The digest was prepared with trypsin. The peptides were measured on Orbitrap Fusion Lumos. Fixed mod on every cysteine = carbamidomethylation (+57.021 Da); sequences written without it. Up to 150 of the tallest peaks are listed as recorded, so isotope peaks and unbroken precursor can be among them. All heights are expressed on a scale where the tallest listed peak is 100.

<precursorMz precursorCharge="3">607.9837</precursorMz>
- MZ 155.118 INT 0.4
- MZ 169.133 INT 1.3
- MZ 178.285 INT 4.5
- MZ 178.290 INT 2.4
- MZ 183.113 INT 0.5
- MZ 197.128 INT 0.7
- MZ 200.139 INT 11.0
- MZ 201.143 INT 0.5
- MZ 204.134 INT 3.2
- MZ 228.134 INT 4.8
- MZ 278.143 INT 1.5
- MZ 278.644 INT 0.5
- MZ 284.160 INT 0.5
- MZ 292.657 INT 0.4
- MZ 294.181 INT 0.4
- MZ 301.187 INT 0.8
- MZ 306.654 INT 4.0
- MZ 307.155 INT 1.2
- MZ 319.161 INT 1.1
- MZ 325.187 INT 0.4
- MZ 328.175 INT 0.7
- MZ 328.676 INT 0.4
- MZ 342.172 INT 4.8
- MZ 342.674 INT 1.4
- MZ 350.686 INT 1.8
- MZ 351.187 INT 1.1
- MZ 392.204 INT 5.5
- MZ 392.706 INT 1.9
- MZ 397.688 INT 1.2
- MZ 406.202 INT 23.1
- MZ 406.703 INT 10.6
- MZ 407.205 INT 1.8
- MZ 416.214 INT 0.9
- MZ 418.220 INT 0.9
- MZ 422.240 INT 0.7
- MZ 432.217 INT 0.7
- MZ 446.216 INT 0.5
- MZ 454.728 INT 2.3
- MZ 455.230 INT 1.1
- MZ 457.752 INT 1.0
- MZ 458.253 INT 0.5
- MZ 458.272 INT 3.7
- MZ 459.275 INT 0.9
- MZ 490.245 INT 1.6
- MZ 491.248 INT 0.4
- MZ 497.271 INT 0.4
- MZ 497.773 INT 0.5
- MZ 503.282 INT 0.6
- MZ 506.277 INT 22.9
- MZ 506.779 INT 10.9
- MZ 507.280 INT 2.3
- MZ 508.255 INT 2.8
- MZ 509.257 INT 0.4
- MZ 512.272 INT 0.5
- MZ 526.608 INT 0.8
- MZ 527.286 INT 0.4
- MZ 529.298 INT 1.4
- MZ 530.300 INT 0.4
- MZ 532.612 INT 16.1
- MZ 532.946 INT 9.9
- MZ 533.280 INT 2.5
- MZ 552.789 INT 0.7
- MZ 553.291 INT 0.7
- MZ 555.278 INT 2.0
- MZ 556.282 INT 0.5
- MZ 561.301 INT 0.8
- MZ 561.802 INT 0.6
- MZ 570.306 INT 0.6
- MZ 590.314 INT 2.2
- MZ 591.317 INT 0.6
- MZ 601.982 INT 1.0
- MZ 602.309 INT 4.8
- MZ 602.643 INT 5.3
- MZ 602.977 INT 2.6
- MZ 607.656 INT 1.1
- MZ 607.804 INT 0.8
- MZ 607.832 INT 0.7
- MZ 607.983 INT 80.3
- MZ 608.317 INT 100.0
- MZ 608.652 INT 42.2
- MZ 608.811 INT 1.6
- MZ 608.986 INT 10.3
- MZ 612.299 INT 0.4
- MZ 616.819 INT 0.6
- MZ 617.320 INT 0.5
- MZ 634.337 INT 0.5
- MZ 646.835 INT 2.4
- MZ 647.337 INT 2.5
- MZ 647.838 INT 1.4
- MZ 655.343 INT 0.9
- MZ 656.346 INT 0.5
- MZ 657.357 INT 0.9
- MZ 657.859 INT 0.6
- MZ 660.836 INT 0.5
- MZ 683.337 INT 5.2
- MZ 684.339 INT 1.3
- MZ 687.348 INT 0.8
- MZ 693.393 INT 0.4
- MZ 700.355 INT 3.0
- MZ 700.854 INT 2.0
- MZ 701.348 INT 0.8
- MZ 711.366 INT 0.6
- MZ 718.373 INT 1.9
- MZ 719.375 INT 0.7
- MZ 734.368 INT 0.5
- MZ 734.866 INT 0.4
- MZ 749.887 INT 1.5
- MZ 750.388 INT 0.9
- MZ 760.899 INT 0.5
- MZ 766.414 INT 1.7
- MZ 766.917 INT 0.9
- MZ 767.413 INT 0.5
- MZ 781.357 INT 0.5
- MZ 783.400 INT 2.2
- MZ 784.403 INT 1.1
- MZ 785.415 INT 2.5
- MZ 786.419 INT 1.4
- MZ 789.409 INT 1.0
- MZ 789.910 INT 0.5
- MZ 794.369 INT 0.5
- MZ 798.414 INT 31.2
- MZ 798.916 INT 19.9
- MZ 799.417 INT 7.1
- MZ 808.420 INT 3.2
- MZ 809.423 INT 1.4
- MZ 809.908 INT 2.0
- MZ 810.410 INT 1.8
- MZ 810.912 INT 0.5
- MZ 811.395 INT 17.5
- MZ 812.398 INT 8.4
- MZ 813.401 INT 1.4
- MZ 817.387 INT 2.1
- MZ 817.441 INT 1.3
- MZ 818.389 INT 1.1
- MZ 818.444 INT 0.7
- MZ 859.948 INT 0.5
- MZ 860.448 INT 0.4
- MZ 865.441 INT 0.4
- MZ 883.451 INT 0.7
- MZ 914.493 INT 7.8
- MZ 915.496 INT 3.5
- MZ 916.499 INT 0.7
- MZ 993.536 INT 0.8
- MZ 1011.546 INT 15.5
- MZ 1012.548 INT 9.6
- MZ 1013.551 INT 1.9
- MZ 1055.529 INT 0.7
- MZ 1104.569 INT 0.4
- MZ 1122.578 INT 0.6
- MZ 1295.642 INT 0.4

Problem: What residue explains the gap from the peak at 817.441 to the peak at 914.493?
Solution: The spacing of 97.052 matches proline (P), whose residue mass is 97.053.

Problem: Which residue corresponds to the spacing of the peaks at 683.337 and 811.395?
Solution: Gap of 128.058 observed, consistent with residue mass 128.059 for glutamine (Q).

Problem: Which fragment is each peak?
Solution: y2 +GK (204.13); y3 +D (319.16); y5 +AL (503.28); y6 +S (590.31); y7 +Q (718.37); y8 +V (817.44); y9 +P (914.49); y9++ (457.75); y10 +P (1011.55); y10++ (506.28); y11++ +Q (570.31); y13++ +GA (634.34); b3 +RFN (418.22); b4 +H (555.28); b4++ (278.14); b5 +G (612.30); b5++ (306.65); b6 +A (683.34); b6++ (342.17); b7 +Q (811.40); b7++ (406.20); b8++ +P (454.73); b10 +PV (1104.57); b10++ (552.79); b11++ +Q (616.82); b15++ (809.91); y7-H2O++ (350.69); y10-H2O (993.54); y10-H2O++ (497.27); y11-NH3 (1122.58); y11-H2O++ (561.30); b7-NH3 (794.37); b7-NH3++ (397.69); b8-NH3++ (446.22); a4 (527.29); a6 (655.34); a7 (783.40); p-H2O+++ (601.98); p-NH3+++ (602.31); p+++ (607.98); int(PV-CO) (169.13); int(PV) (197.13); int(VQ-CO) (200.14); int(VQ) (228.13); int(PPV) (294.18); int(PVQ) (325.19); int(QPPV) (422.24); int(VQ-CO) M+1 (201.14); b4++ M+1 (278.64); b5++ M+1 (307.16); b6++ M+1 (342.67); y7-H2O++ M+1 (351.19); b7++ M+1 (406.70); b7++ M+2 (407.21); b8++ M+1 (455.23); y9++ M+1 (458.25); y10++ M+1 (506.78); y10++ M+2 (507.28); b10++ M+1 (553.29); b4 M+1 (556.28); y11-H2O++ M+1 (561.80); y6 M+1 (591.32); p-NH3+++ M+1 (602.64); p-NH3+++ M+2 (602.98); p+++ M+1 (608.32); p+++ M+2 (608.65); p+++ M+3 (608.99); b11++ M+1 (617.32); a6 M+1 (656.35); b6 M+1 (684.34); y7 M+1 (719.38); a7 M+1 (784.40); b15++ M+1 (810.41); b15++ M+2 (810.91); b7 M+1 (812.40); b7 M+2 (813.40); y8 M+1 (818.44); y9 M+1 (915.50); y9 M+2 (916.50); y10 M+1 (1012.55); y10 M+2 (1013.55)

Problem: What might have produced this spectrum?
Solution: RFNHGAQPPVQSALDGK, secure

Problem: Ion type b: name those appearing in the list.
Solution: b3, b4, b5, b6, b7, b8, b10, b11 and b15.

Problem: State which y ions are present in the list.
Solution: y2, y3, y5, y6, y7, y8, y9, y10, y11 and y13.

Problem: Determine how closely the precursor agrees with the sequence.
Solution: Expected m/z 607.9833; deviation +0.6 ppm.

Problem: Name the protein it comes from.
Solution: Esterase FrsA (frsA, Q8X7N7), residues 26 to 42.